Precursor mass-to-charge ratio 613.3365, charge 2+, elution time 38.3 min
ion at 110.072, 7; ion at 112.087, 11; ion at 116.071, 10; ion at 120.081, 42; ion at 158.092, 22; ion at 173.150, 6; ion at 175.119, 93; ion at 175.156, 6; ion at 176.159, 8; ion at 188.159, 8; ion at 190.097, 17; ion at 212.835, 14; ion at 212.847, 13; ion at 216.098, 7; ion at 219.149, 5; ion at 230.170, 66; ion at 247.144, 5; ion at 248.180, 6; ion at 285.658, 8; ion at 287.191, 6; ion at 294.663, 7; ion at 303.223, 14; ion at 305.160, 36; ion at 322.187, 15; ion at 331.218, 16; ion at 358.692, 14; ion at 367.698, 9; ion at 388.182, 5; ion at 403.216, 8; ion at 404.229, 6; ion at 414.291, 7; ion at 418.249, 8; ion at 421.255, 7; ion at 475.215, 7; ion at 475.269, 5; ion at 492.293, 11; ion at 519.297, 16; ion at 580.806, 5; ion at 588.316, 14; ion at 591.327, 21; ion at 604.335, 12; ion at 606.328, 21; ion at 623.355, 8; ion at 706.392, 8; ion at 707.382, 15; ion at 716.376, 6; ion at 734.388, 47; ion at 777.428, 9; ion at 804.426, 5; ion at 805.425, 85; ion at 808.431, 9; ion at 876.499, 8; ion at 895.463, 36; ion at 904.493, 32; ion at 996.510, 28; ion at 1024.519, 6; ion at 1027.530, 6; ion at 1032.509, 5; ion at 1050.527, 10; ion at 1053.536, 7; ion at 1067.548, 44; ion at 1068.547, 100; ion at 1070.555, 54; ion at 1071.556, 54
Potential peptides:
* (tmt)-TSTSQAVFR	99%
Mods: a TMT 6/10/11-plex tag on the N-terminus; Calculated monoisotopic mass: 1224.6665 Da; Intensity explained: 57%; Bond coverage: 8 of 8; Neutral mass: 1224.658 Da; Order taken from the database: none
Marked peaks:
175.119: y1
805.425: b6
230.170: cleaved tag
734.388: b5
120.081: Imm-F
895.463: y8
305.160: y2-NH3
904.493: b7
158.092: y1-NH3
606.328: b4
331.218: b1
519.297: b3
707.382: y6
322.187: y2
588.316: b4-H2O
303.223: a1
604.335: prec-H2O++
492.293: y4
112.087: Imm-R-NH3
808.431: y7
777.428: a6
706.392: a5
876.499: a7
418.249: b2
421.255: y3
216.098: internal-SQ
716.376: b5-H2O
404.229: y3-NH3
247.144: internal-VF
475.269: y4-NH3
388.182: internal-TSQA
219.149: internal-VF-CO

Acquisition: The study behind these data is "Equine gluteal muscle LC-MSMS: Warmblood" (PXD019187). Biological source: Equus caballus. Recorded for this sample: strain: Warmblood; material: gluteus medius muscle; mixed groups: myofibrillar myopathy and control horses in one TMT10 set; extract: RIPA buffer protein extract, tryptic peptides. The proteins were cleaved with trypsin. Instrument of acquisition: Q Exactive HF.